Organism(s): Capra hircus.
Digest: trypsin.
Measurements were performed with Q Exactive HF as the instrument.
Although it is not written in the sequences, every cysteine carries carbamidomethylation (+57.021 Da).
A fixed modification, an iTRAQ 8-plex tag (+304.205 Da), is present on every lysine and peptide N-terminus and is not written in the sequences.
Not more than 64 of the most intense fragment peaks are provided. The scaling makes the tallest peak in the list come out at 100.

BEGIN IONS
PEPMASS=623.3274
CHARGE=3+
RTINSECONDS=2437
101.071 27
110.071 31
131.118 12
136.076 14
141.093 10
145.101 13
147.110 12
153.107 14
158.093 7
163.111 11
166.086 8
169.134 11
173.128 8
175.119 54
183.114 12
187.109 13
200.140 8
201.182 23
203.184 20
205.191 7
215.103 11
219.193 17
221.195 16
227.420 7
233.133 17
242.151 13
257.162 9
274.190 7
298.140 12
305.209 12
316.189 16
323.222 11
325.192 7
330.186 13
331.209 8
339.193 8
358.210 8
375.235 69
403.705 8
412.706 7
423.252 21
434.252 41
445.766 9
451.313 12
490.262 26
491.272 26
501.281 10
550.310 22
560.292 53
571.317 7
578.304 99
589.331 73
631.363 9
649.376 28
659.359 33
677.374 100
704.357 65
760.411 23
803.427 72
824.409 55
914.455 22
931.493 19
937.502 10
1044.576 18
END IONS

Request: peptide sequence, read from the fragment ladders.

Precursor neutral mass is 1866.960 Da (m/z 623.3274, charge state 3+).

Start at 19.018 (water plus a proton) and follow the y series from the C-terminus:
y1 175.119: +156.101 = R
y2 274.190: +99.071 = V
y3 375.235: +101.045 = T
y4 490.262: +115.027 = D
y5 589.331: +99.069 = V
y6 704.357: +115.026 = D
y7 803.427: +99.070 = V
y8 931.493: +128.066 = Q
y9 1044.576: +113.083 = L/I
Mass difference, last y ion to MH+: 823.39 = a gap that this step does not resolve

b series (read from the N-terminus; start 1.007, a proton):
b1 434.252: +433.245 = E with the terminal +304.21
b2 491.272: +57.020 = G
b3 578.304: +87.032 = S
b4 677.374: +99.070 = V
b5 824.409: +147.035 = M(+15.99)
b6 937.502: +113.093 = L/I

We match the spectrum to EGSVM(+15.99)LQVDVDTVR, calculated mass 1866.966 Da. The ladders do not distinguish L from I.

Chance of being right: 0.99
Peak identities:
imm(Q)	101.071
y1-NH3	158.093
y1	175.119
int(SV)	187.109
int(VD)	215.103
int(LQ)	242.151
y2-NH3	257.162
y2	274.190
y3-NH3	358.210
y3	375.235
b1	434.252
y4	490.262
b2	491.272
a3	550.310
b3-H2O	560.292
y5-H2O	571.317
b3	578.304
y5	589.331
b4-H2O	659.359
b4	677.374
y6	704.357
b5-CH4SO	760.411
y7	803.427
b5	824.409
y8-NH3	914.455
y8	931.493
b6	937.502
y9	1044.576